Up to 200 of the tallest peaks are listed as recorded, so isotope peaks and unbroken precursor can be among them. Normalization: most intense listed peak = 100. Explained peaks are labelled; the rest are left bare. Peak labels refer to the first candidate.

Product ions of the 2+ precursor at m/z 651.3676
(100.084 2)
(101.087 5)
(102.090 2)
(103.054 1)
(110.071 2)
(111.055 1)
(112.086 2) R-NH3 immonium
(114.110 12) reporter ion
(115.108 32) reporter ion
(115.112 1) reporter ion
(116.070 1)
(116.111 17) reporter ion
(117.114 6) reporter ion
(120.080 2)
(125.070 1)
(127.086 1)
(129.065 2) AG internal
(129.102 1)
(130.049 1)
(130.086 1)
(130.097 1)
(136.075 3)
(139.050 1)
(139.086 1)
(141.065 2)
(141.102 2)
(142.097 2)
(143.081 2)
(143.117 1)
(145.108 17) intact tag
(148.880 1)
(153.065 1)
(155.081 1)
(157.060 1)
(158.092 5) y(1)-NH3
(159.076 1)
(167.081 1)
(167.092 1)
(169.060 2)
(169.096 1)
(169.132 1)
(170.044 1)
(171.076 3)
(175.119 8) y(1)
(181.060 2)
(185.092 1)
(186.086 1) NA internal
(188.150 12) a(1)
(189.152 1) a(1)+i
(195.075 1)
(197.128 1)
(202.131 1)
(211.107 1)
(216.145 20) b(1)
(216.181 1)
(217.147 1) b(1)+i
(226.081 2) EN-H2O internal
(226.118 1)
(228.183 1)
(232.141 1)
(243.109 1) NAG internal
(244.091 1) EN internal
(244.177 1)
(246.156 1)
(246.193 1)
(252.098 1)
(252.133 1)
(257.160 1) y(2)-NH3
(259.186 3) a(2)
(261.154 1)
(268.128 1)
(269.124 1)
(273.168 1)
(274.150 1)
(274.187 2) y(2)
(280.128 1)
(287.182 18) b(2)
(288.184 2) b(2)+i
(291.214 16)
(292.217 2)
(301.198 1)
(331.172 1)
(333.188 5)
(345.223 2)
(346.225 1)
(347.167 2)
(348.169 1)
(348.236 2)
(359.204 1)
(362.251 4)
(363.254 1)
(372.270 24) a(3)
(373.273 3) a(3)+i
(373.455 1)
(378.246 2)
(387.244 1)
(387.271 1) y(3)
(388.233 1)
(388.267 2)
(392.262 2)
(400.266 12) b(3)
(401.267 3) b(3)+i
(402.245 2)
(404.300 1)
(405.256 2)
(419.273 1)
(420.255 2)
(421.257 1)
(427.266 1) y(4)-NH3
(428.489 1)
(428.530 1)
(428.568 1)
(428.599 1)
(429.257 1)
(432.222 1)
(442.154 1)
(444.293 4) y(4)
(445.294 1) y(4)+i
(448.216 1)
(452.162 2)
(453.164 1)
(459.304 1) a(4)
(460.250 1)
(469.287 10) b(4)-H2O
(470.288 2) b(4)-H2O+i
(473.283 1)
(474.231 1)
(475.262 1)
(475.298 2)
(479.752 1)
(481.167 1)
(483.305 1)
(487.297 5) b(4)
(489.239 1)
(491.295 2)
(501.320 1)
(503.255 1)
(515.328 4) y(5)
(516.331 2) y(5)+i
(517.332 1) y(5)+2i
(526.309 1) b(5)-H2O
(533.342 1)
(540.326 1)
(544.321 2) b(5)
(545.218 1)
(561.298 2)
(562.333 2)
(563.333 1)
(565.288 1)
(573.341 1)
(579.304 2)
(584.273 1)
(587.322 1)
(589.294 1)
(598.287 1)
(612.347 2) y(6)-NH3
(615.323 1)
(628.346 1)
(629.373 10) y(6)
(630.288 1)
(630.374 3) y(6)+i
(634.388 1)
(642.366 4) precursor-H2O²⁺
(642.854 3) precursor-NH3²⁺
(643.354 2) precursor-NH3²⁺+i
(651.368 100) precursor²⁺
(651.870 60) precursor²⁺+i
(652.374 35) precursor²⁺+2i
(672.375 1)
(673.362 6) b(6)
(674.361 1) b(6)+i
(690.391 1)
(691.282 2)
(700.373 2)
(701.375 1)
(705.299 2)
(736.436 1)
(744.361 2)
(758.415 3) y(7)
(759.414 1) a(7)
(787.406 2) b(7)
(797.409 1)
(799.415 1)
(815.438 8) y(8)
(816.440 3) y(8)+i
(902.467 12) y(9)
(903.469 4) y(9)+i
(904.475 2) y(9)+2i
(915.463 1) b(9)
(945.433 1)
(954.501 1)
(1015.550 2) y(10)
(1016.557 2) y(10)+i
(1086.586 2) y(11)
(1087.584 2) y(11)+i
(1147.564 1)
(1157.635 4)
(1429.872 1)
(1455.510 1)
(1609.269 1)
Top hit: (itraq4)-AAISGENAGLVR - very high
Formula: C52[13C]3H96N17[15N]O18; Calculated monoisotopic mass: 1300.7221 Da; Mass error: -1.1 ppm; Intensity explained: 71%; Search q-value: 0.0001; Neutral mass: 1300.721 Da; Order not shown by the fragments: none

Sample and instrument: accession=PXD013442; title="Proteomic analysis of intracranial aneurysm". The sample derives from Homo sapiens. Sample details: material: brain vessel tissue; groups in itraq mix: control and three intracranial aneurysm subgroups (pooled). Digested with trypsin. For these measurements the instrument was LTQ Orbitrap and fragmentation was done by HCD.